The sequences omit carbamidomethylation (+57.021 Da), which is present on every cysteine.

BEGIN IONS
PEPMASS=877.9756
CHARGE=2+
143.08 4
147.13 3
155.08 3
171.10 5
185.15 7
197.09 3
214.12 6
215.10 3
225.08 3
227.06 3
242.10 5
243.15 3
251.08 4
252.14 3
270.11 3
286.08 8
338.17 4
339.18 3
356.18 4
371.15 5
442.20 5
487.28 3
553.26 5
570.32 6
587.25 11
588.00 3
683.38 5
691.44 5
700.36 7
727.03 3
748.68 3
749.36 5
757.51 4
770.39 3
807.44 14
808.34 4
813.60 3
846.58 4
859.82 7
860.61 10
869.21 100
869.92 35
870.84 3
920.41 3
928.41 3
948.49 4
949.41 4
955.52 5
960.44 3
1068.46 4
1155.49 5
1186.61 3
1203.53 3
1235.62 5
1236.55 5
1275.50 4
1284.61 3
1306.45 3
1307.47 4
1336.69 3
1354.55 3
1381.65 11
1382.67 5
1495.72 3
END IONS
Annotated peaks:
y1+ +R[+10.0083]: 185.15
y4+ +GLS: 442.20
y9+: 807.44
y10++ +R[+10.0083]: 487.28
y12++ +SI: 587.25
y14++ +PE: 700.36
y15++ +N: 757.51
b2+ +QL: 242.10
b3+ +N: 356.18
b8+: 948.49
y10-H2O+: 955.52
y13-H2O+: 1284.61
y14-H2O+: 1381.65
y15-H2O+: 1495.72
b2-NH3+: 225.08
b3-H2O+: 338.17
a2+: 214.12
p-H2O++: 869.21
p-NH3++: 869.92
y9+ isotope: 808.34
Top candidate: QLNPESIR[+10.0083]PGGPGGLSR[+10.0083] [99%]
Modified residues: a heavy SILAC label on R8 and a heavy SILAC label on R17 | Elemental formula: C61[13C]12H123N17[15N]8O24 | Mass error: +1.6 ppm | Explained intensity: 58% | Bond coverage: 7 of 16 | Protein match: ATP-dependent RNA helicase DHX30 (DHX30, Q7L2E3) | Organism: Homo sapiens | Observed mass: 1753.937 Da | Residues the ladder does not order: Q1-L2, P4-E5, S6-I7, P9-G13, G14-S16

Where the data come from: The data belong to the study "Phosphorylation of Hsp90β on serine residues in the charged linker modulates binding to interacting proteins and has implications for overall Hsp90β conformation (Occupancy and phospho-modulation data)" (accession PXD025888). Sampled organism(s): Homo sapiens. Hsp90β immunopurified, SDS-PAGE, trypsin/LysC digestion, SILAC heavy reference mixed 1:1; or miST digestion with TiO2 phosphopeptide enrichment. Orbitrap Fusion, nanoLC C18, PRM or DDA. Measured on Orbitrap Fusion. Fragment m/z values are accurate only to about 0.5.